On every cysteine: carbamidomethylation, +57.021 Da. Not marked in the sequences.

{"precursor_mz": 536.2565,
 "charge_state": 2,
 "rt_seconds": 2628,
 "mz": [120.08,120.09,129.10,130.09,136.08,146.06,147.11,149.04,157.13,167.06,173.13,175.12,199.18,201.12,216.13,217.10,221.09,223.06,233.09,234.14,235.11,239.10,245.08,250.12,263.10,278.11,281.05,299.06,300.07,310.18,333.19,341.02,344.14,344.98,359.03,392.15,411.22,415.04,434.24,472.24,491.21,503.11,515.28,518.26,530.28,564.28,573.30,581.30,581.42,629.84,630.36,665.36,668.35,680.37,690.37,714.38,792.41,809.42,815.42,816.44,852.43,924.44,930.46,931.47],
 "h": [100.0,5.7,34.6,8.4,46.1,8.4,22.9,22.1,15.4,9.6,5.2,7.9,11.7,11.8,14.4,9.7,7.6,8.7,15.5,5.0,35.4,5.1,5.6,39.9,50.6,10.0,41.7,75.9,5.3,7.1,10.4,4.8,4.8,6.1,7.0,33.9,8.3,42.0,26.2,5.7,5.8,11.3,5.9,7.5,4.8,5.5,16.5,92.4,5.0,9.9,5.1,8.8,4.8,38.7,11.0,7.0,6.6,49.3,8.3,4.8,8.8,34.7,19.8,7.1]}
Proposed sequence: FDEVFTSAR, 0.99
PTMs: none; Formula: C48H70N12O16; Calculated monoisotopic mass: 1070.5033 Da; Matched intensity: 42%; Bonds covered: 7 of 8; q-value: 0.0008; Organism: Aspergillus oryzae; Stretches of unproven order: S7-A8
Explained peaks:
120.08,imm(F)
175.12,y1
235.11,a2
245.08,int(DE)
263.10,b2
333.19,y3
392.15,b3
434.24,y4
491.21,b4
564.28,y5-17
581.30,y5
680.37,y6
809.42,y7
924.44,y8

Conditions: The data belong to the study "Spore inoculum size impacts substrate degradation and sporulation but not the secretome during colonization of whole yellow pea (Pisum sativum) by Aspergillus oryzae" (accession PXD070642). Species listed for the study: Lathyrus oleraceus and Aspergillus oryzae RIB40. The sample: material: aqueous extract of colonized pea; time: 7 days; medium: whole yellow pea (solid-state fermentation). The sample was digested using trypsin. Acquisition was done on Orbitrap Exploris 480.